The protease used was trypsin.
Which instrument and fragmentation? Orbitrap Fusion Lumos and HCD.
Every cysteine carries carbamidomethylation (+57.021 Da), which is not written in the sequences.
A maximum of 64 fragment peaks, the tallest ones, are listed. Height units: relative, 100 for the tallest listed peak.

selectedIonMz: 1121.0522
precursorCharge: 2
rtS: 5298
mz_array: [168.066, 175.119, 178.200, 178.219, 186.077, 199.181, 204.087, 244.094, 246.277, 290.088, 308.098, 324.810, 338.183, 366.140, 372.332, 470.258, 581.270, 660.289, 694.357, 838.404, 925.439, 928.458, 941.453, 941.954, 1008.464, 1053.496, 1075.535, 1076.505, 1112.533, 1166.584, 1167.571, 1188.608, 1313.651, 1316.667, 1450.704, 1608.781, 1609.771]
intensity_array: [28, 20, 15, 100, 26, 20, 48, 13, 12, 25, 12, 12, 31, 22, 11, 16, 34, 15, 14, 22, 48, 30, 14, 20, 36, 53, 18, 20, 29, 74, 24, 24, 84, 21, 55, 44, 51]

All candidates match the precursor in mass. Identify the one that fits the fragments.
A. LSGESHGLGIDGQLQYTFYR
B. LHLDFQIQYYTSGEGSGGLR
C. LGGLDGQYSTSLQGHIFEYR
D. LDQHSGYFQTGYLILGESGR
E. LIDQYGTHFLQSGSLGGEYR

Which one? E, LIDQYGTHFLQSGSLGGEYR.

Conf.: 99%
Annotation:
175.12  y1
199.18  a2
244.09  int DQ
338.18  y2
470.26  b4
581.27  y5
694.36  y6
838.40  y8
925.44  y9
928.46  b8
941.45  y17-H2O^2+
941.95  y17-NH3^2+
1053.50  y10
1075.54  b9
1112.53  parent-NH3^2+
1166.58  y11
1188.61  b10
1313.65  y12
1316.67  b11
1450.70  y13
1608.78  y15
1609.77  y15 isotope